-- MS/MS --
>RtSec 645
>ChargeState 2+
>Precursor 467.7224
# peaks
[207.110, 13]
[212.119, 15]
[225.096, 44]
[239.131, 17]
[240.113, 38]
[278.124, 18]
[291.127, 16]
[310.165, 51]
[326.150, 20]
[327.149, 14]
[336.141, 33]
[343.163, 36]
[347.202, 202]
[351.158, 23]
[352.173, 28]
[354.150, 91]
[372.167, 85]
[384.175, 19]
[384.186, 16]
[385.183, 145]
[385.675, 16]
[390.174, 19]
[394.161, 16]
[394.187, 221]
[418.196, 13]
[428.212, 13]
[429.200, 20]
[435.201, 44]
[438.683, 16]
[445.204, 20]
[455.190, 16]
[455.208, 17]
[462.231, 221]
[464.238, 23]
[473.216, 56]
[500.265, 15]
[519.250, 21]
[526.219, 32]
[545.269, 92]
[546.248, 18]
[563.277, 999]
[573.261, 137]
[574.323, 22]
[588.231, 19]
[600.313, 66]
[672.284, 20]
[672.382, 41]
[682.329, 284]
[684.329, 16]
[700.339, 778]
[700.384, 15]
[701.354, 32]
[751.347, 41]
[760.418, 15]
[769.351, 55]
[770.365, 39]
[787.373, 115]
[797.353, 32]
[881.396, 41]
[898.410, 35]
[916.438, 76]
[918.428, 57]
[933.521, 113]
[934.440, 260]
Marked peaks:
347.20,y3 +TAR
462.23,y4 +D
563.28,y5 +T
700.34,y6 +H
787.37,y7 +S
394.19,y7++
372.17,b3 +FSH
473.22,b4 +T
445.20,y4-NH3
545.27,y5-H2O
546.25,y5-NH3
682.33,y6-H2O
769.35,y7-H2O
385.18,y7-H2O++
385.68,y7-NH3++
354.15,b3-H2O
455.21,b4-H2O
336.14,b6-H2O++
207.11,a2
934.44,prec
225.10,int SH
455.19,int HTDT
Top hit: FSHTDTAR
Reliability: 0.99
Modified residues: none; Monoisotopic mass: 933.4304 Da; Backbone bonds with an ion: 5 of 7; Organism: Caulobacter vibrioides; Order not fixed by the main ion series: T6-R8

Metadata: Species: Caulobacter vibrioides NA1000. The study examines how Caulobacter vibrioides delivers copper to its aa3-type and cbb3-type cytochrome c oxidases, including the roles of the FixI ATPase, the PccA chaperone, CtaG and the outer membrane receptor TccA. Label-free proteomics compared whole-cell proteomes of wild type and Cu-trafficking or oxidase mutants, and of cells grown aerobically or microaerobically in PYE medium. Experimental condition: strain: NA1000; material: whole cells. The peptides come from proteins digested with trypsin. Spectrometer: timsTOF Pro.